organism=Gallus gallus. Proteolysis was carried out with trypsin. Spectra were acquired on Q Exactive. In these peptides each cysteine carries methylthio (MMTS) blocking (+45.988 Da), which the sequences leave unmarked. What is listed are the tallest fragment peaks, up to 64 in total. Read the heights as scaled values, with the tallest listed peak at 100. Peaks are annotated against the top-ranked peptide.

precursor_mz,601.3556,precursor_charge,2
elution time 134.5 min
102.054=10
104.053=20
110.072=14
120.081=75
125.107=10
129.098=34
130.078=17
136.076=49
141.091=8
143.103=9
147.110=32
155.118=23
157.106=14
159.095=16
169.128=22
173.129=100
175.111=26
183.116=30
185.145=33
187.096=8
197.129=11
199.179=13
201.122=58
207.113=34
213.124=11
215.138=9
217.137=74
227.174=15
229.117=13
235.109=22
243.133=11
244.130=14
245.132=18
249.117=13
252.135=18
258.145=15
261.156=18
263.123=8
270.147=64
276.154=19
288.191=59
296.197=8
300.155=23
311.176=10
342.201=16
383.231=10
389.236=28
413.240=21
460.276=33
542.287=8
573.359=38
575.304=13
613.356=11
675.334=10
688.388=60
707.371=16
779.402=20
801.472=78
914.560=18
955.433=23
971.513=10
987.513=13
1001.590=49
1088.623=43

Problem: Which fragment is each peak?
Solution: immonium E = 102.054 | a2 = 173.129 | b2-H2O = 183.116 | b2 = 201.122 | y2-H2O = 258.145 | b3-H2O = 270.147 | y2 = 276.154 | internal DLA = 300.155 | internal LLD = 342.201 | b4-H2O = 383.231 | y3 = 389.236 | internal LDLA = 413.240 | y4 = 460.276 | y5 = 573.359 | y6 = 688.388 | y7 = 801.472 | y8 = 914.560 | y9 = 1001.590 | y10 = 1088.623

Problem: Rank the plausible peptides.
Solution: LSSLLDLALEK
Confidence in the match: 99%
Not ruled out: none

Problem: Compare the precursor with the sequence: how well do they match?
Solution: The expected m/z is 601.3556, making the error +0.1 ppm.

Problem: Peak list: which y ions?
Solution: y2, y3, y4, y5, y6, y7, y8, y9 and y10.